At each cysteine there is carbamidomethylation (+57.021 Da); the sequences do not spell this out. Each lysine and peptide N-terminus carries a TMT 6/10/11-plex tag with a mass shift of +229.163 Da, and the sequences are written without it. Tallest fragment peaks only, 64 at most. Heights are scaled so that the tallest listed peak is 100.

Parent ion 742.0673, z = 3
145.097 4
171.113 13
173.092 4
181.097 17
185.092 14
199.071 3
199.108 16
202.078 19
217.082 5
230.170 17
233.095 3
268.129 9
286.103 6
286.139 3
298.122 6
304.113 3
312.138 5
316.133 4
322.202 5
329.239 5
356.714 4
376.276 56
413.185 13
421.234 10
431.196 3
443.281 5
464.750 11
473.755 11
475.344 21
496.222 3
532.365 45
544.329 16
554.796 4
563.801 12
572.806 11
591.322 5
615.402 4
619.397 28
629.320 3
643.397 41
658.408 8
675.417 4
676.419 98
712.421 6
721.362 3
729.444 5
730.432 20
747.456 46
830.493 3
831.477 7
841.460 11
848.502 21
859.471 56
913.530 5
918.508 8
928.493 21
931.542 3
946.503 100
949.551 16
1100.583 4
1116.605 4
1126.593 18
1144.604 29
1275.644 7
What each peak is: y1 = 376.276, y2 = 475.344, y3 = 532.365, y4 = 619.397, y5 = 676.419, y6 = 747.456, y7 = 848.502, y8 = 949.551, y10^2 = 591.322, b1 = 329.239, b2 = 443.281, b3 = 544.329, b4 = 643.397, b5 = 730.432, b6 = 859.471, b7 = 946.503, b9 = 1144.604, b10 = 1275.644, y5-H2O = 658.408, y6-H2O = 729.444, y7-H2O = 830.493, y7-NH3 = 831.477, y8-H2O = 931.542, b5-H2O = 712.421, b6-H2O = 841.460, b7-H2O = 928.493, b9-H2O = 1126.593, a4 = 615.402, a7 = 918.508, a9 = 1116.605, int. TA-CO = 145.097, int. PT-CO = 171.113, int. TA = 173.092, int. PT-H2O = 181.097, int. SP = 185.092, int. SQ[+0.9840]-H2O = 199.071, int. PT = 199.108, int. SQ[+0.9840] = 217.082, int. TM = 233.095, int. SPT-H2O = 268.129, int. SQ[+0.9840]S-H2O = 286.103, int. SPT = 286.139, int. SQ[+0.9840]S = 304.113, int. PTMT = 431.196, intact tag = 230.170
Proposed peptide: VNTVSQ[+0.9840]SPTMTTAGSGVK [very strong]
Mods: deamidation on Q6
Monoisotopic mass: 2223.1822 Da
Explained intensity: 86%
Backbone bonds with an ion: 17 of 17
Order taken from the database: none

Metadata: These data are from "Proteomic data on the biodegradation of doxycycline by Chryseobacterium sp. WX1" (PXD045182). Origin (species): Chryseobacterium sp. P567. Recorded for this sample: strain: WX1; material: cells; time: 24 h; medium: doxycycline degradation medium. The protease used was trypsin. Fragmentation: HCD; instrument: Orbitrap Exploris 480.